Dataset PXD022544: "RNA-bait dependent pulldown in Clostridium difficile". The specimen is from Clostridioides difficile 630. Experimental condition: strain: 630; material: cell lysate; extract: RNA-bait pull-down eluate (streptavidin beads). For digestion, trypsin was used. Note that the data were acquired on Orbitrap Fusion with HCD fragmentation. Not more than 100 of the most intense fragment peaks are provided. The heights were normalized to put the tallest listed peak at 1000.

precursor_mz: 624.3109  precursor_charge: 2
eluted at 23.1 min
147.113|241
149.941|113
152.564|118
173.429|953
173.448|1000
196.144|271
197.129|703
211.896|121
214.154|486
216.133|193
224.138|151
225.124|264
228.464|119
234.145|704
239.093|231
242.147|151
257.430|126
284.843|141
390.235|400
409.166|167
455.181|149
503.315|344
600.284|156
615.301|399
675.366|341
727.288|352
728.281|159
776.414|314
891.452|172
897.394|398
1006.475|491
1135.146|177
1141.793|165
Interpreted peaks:
ion	m/z
y1+ +K	147.113
y2+ +S	234.145
y4+ +GV	390.235
y5+ +L	503.315
y7+ +GD	675.366
y8+ +T	776.414
y9+ +D	891.452
y10+ +D	1006.475
b2+ +QL	242.147
y2-H2O+	216.133
b2-H2O+	224.138
b2-NH3+	225.124
b4-NH3+	455.181
b7-H2O+	727.288
b7-NH3+	728.281
b9-H2O+	897.394
a2+	214.154
prec-H2O++	615.301
First choice: QLDDTGDLGVSK
Confidence in the match: very high
Could also be: -
Modified residues: none; Matched intensity: 56%; Backbone bonds with an ion: 8 of 11; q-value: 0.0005; Protein match: Cell wall-binding protein cwp18 (cwp18, Q18AP5); Observed mass: 1246.607 Da